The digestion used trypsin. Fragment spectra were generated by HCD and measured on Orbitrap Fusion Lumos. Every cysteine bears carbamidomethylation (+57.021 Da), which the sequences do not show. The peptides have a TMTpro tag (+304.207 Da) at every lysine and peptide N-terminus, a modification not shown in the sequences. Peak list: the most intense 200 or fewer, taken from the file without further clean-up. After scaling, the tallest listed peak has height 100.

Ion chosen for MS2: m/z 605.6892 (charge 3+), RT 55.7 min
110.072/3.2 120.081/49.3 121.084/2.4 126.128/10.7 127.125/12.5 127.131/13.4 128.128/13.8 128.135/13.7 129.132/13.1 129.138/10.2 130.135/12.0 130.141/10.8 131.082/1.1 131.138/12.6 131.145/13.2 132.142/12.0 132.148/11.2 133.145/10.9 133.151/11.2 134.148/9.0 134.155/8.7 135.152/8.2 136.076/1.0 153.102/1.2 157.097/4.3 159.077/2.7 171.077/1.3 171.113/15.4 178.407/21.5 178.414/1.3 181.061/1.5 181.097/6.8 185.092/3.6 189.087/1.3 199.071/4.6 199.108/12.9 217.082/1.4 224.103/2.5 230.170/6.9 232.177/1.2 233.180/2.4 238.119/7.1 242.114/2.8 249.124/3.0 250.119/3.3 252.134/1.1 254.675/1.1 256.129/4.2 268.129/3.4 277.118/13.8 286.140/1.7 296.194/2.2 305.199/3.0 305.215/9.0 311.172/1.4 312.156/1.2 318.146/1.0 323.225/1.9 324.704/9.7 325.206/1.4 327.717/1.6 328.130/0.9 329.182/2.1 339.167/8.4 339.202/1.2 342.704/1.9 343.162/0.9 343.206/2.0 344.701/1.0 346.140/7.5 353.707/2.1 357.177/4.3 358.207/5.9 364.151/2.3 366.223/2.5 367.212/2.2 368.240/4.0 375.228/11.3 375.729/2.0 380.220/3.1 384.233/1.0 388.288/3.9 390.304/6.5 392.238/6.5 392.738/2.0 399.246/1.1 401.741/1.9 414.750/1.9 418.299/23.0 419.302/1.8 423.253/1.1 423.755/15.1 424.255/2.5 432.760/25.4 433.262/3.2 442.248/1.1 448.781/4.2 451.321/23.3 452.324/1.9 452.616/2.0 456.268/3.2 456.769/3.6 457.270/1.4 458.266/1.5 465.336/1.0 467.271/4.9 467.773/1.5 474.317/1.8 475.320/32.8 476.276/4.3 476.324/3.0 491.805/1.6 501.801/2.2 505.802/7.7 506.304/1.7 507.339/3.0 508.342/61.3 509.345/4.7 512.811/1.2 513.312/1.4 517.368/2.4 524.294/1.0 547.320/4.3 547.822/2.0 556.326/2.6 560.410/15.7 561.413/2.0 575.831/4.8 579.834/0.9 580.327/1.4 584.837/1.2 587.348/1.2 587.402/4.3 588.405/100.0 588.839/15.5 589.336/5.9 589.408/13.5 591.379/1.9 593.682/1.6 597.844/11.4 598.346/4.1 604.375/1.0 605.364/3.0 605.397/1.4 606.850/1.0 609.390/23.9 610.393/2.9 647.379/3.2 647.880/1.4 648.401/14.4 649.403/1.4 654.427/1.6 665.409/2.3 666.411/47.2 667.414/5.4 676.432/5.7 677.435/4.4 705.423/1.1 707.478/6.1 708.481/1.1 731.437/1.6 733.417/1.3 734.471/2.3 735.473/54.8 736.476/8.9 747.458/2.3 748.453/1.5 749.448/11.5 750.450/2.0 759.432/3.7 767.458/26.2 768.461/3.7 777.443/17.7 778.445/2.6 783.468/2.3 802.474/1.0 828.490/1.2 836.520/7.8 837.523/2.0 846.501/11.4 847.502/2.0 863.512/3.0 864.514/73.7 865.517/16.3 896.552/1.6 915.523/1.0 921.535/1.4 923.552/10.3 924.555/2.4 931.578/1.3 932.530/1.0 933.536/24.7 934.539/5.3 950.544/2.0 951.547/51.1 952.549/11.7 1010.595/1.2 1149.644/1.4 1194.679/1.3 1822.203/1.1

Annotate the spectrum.
120.081 → immonium F
121.084 → immonium F isotope
126.128 → reporter ion
127.125 → reporter ion
127.131 → reporter ion
128.128 → reporter ion
128.135 → reporter ion
129.132 → reporter ion
129.138 → reporter ion
130.135 → reporter ion
130.141 → reporter ion
131.082 → internal-TG-CO
131.138 → reporter ion
131.145 → reporter ion
132.142 → reporter ion
132.148 → reporter ion
133.145 → reporter ion
133.151 → reporter ion
134.148 → reporter ion
134.155 → reporter ion
135.152 → reporter ion
157.097 → internal-SP-CO
159.077 → internal-TG
171.113 → internal-GI
181.097 → internal-PT-H2O
185.092 → internal-SP
189.087 → internal-ES-CO
199.071 → internal-ES-H2O
199.108 → internal-PT
217.082 → internal-ES
238.119 → internal-PTG-H2O
249.124 → internal-FE-CO
254.675 → y2^2
256.129 → internal-PTG
268.129 → internal-SPT-H2O
277.118 → internal-FE
286.140 → internal-SPT
296.194 → y3-H2O^2
305.199 → y3^2
305.215 → intact tag
324.704 → y4-H2O^2
325.206 → y4-H2O^2 isotope
343.162 → internal-SPTG
346.140 → internal-FES-H2O
357.177 → internal-PTGT
364.151 → internal-FES
375.228 → y5-H2O^2
375.729 → y5-H2O^2 isotope
384.233 → y5^2
390.304 → a1
418.299 → b1
419.302 → b1 isotope
423.755 → y6-H2O^2
424.255 → y6-H2O^2 isotope
432.760 → y6^2
433.262 → y6^2 isotope
451.321 → y1
452.324 → y1 isotope
467.271 → y7-H2O^2
467.773 → y7-H2O^2 isotope
475.320 → b2
476.276 → y7^2
476.324 → b2 isotope
508.342 → y2
509.345 → y2 isotope
560.410 → a3
561.413 → a3 isotope
588.405 → b3
589.408 → b3 isotope
591.379 → y3-H2O
609.390 → y3
610.393 → y3 isotope
648.401 → y4-H2O
649.403 → y4-H2O isotope
666.411 → y4
667.414 → y4 isotope
707.478 → a4
708.481 → a4 isotope
735.473 → b4
736.476 → b4 isotope
749.448 → y5-H2O
750.450 → y5-H2O isotope
767.458 → y5
768.461 → y5 isotope
836.520 → a5
837.523 → a5 isotope
846.501 → b5-H2O
847.502 → b5-H2O isotope
864.514 → b5
865.517 → b5 isotope
923.552 → a6
924.555 → a6 isotope
933.536 → b6-H2O
934.539 → b6-H2O isotope
951.547 → b6
952.549 → b6 isotope
1149.644 → b8

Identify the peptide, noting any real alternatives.
IGIFESPTGTGK (near certain, 99%)